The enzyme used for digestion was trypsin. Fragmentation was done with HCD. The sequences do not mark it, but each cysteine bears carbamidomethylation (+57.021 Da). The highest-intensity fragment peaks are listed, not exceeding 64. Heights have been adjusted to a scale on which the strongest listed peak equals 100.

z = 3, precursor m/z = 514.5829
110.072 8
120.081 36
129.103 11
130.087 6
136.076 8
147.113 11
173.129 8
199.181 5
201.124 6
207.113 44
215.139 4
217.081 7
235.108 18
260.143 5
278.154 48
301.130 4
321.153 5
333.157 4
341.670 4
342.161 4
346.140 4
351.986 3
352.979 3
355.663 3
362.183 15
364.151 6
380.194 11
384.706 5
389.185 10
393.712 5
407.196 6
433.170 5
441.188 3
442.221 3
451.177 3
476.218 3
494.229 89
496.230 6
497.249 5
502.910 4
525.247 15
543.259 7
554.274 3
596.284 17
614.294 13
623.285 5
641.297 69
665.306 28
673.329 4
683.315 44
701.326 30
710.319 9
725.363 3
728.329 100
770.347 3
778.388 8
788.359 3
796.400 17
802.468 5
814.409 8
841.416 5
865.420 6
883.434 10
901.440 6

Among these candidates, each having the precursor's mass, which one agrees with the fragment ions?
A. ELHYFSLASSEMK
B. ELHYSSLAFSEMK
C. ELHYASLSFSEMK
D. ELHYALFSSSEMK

C, that is, ELHYASLSFSEMK. Tally of matched b and y ions: 7 for A, 9 for B, 14 for C and 7 for D.

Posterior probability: 99%
Ion assignments:
| m/z | ion |
|---|---|
| 110.072 | immonium H |
| 120.081 | immonium F |
| 129.103 | y1-H2O |
| 130.087 | y1-NH3 |
| 136.076 | immonium Y |
| 147.113 | y1 |
| 173.129 | internal SL-CO |
| 201.124 | internal SL |
| 207.113 | internal YA-CO |
| 215.139 | a2 |
| 217.081 | internal SE |
| 235.108 | internal YA |
| 260.143 | y2-H2O |
| 278.154 | y2 |
| 301.130 | internal HY |
| 321.153 | y5++ |
| 342.161 | b6-H2O++ |
| 346.140 | internal FSE-H2O |
| 355.663 | y6-H2O++ |
| 362.183 | b3-H2O |
| 364.151 | internal FSE |
| 380.194 | b3 |
| 389.185 | y3-H2O |
| 407.196 | y3 |
| 442.221 | b8-H2O++ |
| 476.218 | y4-H2O |
| 494.229 | y4 |
| 525.247 | b4-H2O |
| 543.259 | b4 |
| 596.284 | b5-H2O |
| 614.294 | b5 |
| 623.285 | y5-H2O |
| 641.297 | y5 |
| 673.329 | a6 |
| 683.315 | b6-H2O |
| 701.326 | b6 |
| 710.319 | y6-H2O |
| 728.329 | y6 |
| 796.400 | b7-H2O |
| 814.409 | b7 |
| 841.416 | y7 |
| 883.434 | b8-H2O |
| 901.440 | b8 |